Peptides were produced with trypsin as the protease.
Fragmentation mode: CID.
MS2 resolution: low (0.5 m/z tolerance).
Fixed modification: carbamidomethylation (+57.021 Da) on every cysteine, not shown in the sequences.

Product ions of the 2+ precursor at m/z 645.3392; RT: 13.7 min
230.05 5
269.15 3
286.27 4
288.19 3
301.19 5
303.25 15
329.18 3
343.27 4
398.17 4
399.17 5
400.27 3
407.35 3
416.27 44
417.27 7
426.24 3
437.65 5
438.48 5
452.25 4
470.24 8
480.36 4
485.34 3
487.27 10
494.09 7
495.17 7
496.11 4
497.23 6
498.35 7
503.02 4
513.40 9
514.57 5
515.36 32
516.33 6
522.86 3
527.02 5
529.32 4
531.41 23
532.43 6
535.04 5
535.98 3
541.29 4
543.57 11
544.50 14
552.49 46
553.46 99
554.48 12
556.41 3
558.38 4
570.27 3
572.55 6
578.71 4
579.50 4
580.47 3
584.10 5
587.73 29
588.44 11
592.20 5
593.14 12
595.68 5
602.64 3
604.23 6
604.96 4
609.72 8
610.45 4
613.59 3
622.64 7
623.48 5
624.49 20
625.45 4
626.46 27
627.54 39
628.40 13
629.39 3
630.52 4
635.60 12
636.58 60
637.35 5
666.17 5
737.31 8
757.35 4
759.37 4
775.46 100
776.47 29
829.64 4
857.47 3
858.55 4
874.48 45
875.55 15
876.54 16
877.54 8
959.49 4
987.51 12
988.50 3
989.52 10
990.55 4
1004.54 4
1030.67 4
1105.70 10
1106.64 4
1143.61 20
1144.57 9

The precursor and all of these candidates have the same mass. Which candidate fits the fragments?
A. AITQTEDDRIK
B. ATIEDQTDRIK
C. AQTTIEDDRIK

Option: A; peptide: AITQTEDDRIK. Per candidate, the matched b and y ions number 17 for A, 14 for B and 13 for C.

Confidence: 99%
Peak annotations: 286.27 = b3; 416.27 = y3; 417.27 = y3 13C; 498.35 = b5-NH3; 513.40 = y4-H2O; 515.36 = b5; 516.33 = b5 13C; 531.41 = y4; 532.43 = y4 13C; 544.50 = y9-H2O²⁺; 553.46 = y9²⁺; 626.46 = b6-H2O; 636.58 = p-H2O²⁺; 759.37 = b7; 775.46 = y6; 776.47 = y6 13C; 857.47 = b8-NH3; 858.55 = y7-H2O; 874.48 = b8; 875.55 = b8 13C; 876.54 = y7; 877.54 = y7 13C; 987.51 = y8-NH3; 988.50 = y8-NH3 13C; 1004.54 = y8; 1030.67 = b9; 1105.70 = y9; 1106.64 = y9 13C; 1143.61 = b10; 1144.57 = b10 13C